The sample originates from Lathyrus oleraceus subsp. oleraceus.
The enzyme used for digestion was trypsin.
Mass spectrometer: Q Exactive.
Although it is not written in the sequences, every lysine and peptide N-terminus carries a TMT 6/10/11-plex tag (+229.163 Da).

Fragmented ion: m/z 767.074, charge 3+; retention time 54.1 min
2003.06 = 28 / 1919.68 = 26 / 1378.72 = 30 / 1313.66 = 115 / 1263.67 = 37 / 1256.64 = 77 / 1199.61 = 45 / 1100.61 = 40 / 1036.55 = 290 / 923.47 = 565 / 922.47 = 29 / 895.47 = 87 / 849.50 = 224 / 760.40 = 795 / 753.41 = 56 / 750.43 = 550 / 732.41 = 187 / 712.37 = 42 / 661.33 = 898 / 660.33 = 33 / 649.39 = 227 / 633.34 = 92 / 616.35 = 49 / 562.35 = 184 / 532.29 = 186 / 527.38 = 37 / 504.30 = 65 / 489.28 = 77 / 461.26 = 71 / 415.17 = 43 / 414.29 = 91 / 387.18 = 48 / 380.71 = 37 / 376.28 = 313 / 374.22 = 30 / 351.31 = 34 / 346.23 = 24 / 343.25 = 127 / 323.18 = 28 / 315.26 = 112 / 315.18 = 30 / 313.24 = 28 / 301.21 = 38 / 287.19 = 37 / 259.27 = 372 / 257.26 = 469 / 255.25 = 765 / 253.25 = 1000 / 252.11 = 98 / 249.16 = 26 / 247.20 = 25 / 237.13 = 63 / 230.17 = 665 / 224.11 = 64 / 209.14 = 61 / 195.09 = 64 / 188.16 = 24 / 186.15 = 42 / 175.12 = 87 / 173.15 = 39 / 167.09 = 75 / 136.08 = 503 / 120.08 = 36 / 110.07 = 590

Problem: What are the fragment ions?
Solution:
376.28 y1 +K
562.35 y2 +W
649.39 y3 +S
750.43 y4 +T
849.50 y5 +V
1100.61 y8 +GGH
1263.67 y9 +Y
287.19 b1 +G
374.22 b2 +S
461.26 b3 +S
532.29 b4 +A
661.33 b5 +E
760.40 b6 +V
923.47 b7 +Y
1036.55 b8 +L
1199.61 b9 +Y
1256.64 b10 +G
1313.66 b11 +G
346.23 a2
504.30 a4
633.34 a5
732.41 a6
895.47 a7
167.09 GH-28 internal
195.09 GH internal
209.14 HV-28 internal
237.13 HV internal
252.11 GGH internal
415.17 YGGH internal
110.07 Imm-H
136.08 Imm-Y
230.17 cleaved tag

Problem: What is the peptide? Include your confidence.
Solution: GSSAEVYLYGGHVTSWK (near certain, 99%)

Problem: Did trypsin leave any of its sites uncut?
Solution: No missed sites.

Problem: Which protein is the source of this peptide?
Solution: glucose-6-phosphate 1-epimerase (KIW84_014049, A0A9D5GYM1, Pisum sativum), residues 36 to 52.

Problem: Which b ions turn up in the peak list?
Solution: b1, b2, b3, b4, b5, b6, b7, b8, b9, b10 and b11.